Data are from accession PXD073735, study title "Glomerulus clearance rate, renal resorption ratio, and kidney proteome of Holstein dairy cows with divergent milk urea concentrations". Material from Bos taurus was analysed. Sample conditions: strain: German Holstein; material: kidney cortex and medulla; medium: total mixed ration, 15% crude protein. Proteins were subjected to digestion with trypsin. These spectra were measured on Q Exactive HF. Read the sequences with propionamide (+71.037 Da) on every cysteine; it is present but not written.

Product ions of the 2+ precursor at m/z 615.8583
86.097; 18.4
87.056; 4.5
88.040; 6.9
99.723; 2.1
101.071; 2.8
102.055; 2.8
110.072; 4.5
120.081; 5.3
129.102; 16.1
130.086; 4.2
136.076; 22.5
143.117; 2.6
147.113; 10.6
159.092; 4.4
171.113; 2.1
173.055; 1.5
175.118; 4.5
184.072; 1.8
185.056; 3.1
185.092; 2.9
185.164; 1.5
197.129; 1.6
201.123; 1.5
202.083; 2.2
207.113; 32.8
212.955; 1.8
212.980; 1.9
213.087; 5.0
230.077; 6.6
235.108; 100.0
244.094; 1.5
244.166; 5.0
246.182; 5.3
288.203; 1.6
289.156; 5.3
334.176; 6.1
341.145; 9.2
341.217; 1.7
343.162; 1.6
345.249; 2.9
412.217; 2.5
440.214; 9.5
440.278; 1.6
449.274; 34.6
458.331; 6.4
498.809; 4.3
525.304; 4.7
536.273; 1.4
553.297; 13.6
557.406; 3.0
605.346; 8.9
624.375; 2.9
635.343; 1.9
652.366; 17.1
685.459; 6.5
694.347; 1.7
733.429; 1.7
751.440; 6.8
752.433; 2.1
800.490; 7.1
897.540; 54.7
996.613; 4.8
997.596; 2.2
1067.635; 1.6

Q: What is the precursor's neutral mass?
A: 1229.702 Da [(m/z − 1.00728) × 2].

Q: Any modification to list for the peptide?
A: No, none.

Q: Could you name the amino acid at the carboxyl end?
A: K, that is, lysine.

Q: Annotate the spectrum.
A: y1 147.113, y2 246.182, y3 345.249, y4 458.331, y5 557.406, y6 685.459, y7 800.490, y8 897.540, y8++ 449.274, y9 996.613, y9++ 498.809, y10 1067.635, b2 235.108, b3 334.176, y1-H2O 129.102, y1-NH3 130.086, a2 207.113, internal-AV-CO 143.117, internal-AV 171.113, internal-PD-CO 185.092, internal-VP 197.129, internal-PD 213.087, internal-DQ 244.094, internal-PDQ 341.145, internal-QVL 341.217, internal-DQV 343.162, internal-VPDQ 440.214, internal-PDQVL 553.297, internal-PDQVLV 652.366, immonium L/I 86.097, immonium D 88.040, immonium Q 101.071, immonium Y 136.076

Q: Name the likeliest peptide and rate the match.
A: YAVPDQVLVVK (0.99)

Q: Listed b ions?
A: b2 and b3.

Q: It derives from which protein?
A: Acetyl-coenzyme A synthetase (ACSS1, A4FUC5), residues 609 to 619; it is shared, with other genes numbering 1.